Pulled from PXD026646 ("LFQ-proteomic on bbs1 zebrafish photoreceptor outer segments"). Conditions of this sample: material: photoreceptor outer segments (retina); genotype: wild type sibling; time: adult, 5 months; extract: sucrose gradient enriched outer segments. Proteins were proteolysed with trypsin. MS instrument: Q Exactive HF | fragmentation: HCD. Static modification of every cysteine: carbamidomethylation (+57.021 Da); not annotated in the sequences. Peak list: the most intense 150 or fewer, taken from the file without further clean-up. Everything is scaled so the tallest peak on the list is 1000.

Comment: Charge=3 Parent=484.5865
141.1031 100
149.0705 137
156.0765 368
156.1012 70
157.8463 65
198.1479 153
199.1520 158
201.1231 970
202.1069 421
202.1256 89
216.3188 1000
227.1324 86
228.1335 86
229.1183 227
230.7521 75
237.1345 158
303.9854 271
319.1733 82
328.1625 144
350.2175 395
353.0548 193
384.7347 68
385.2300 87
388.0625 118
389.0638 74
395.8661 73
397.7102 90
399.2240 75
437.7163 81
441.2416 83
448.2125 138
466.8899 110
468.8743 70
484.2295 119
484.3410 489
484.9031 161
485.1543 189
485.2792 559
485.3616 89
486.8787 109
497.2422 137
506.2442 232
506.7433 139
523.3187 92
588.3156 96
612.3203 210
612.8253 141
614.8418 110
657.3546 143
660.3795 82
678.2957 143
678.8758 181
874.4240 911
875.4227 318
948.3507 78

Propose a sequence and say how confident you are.
DLLVHPVTEEGSR 0.98

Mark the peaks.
[(201.1231, "a2"), (202.1256, "a2 iso1"), (229.1183, "b2"), (319.1733, "y3"), (350.2175, "int LVH"), (437.7163, "y8++"), (448.2125, "y4"), (497.2422, "y9-H2O++"), (506.2442, "y9++"), (506.7433, "y9++ iso1"), (612.3203, "y11++"), (612.8253, "y11++ iso1"), (678.2957, "y6"), (874.4240, "y8"), (875.4227, "y8 iso1")]

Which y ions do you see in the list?
y3, y4, y6, y8, y9 and y11.

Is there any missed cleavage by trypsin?
Zero.